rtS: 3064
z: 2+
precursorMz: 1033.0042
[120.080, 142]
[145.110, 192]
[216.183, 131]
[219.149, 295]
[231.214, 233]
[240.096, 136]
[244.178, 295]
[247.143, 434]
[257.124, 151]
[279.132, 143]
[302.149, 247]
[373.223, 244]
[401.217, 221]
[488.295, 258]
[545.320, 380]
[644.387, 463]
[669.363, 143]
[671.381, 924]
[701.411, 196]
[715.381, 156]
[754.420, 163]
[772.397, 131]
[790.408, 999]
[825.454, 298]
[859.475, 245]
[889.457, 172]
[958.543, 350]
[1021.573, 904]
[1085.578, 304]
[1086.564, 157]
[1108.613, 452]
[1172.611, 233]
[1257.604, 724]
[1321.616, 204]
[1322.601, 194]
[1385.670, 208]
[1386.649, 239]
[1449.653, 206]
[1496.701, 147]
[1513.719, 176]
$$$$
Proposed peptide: VFLQQQC(mmts)SPVAM(ox)PQSLAR, 90%
Mods: methylthio (MMTS) blocking on C7 and oxidation on M12 | Formula: C88H145N25O26S3 | Precursor error: -0.8 ppm | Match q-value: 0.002
Fragment annotation: 671.381 [y6]; 889.457 [y8]; 1085.578 [y10]; 1172.611 [y11]; 1321.616 [y12]; 1449.653 [y13]; 247.143 [b2]; 488.295 [b4]; 754.420 [y7-CH4SO]; 825.454 [y8-CH4SO]; 1021.573 [y10-CH4SO]; 1108.613 [y11-CH4SO]; 1257.604 [y12-CH4SO]; 1385.670 [y13-CH4SO]; 1513.719 [y14-CH4SO]; 219.149 [a2]; 120.080 [immonium F]

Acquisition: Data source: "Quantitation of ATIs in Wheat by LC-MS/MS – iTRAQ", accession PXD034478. The study's record names Triticum aestivum and Triticum turgidum subsp. durum. Flour extracted with 50% 1-propanol/Tris/DTT (total extractable protein), acetone precipitation, trypsin digestion, iTRAQ 4-plex labelling, high-pH RP fractionation into 12 fractions, nanoLC on PepMap C18 with Q Exactive HF DDA. The protease used was trypsin. MS used: Q Exactive HF.